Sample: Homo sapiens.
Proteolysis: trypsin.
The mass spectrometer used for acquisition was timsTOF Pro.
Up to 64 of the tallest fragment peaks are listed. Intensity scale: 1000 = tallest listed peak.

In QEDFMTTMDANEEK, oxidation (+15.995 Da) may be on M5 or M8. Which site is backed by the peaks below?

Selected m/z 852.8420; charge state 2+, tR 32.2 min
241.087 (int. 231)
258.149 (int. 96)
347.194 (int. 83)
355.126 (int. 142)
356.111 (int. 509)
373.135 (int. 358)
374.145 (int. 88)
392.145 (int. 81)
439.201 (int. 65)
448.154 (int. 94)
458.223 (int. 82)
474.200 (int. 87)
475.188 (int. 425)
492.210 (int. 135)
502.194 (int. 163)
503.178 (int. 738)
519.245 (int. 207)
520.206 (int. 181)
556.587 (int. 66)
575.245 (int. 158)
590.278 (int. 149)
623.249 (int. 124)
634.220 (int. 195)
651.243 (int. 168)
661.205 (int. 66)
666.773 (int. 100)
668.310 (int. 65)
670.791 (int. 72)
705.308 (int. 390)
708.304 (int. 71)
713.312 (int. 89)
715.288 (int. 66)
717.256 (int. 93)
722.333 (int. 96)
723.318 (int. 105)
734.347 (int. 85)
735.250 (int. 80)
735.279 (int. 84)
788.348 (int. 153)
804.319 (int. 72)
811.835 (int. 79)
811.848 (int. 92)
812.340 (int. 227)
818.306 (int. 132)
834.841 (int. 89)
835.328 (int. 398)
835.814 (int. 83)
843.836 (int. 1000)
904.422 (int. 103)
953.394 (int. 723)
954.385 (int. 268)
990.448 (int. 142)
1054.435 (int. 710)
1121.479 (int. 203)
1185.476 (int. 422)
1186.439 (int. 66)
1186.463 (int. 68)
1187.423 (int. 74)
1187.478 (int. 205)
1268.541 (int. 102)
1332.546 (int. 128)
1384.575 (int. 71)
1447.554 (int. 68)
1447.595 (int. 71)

The modified residue is M8: QEDFMTTM[Oxidation]DANEEK. Fits M8, not M5: b_5 at 651.243, y_8 at 953.394 and y_9 at 1054.435.

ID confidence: very high, 99%
Labelled peaks: 355.126 b_3-H2O, 356.111 b_3-NH3, 373.135 b_3, 392.145 int. EDF, 492.210 a_4, 502.194 b_4-H2O, 503.178 b_4-NH3, 519.245 y_4, 520.206 b_4, 590.278 y_5, 623.249 a_5, 634.220 b_5-NH3, 651.243 b_5, 666.773 y_11 2+, 705.308 y_6, 715.288 y_12-H2O 2+, 835.328 b_7-H2O, 843.836 p-H2O 2+, 953.394 y_8, 1054.435 y_9, 1121.479 y_10-CH4SO, 1185.476 y_10, 1186.439 b_10, 1268.541 y_11-CH4SO, 1332.546 y_11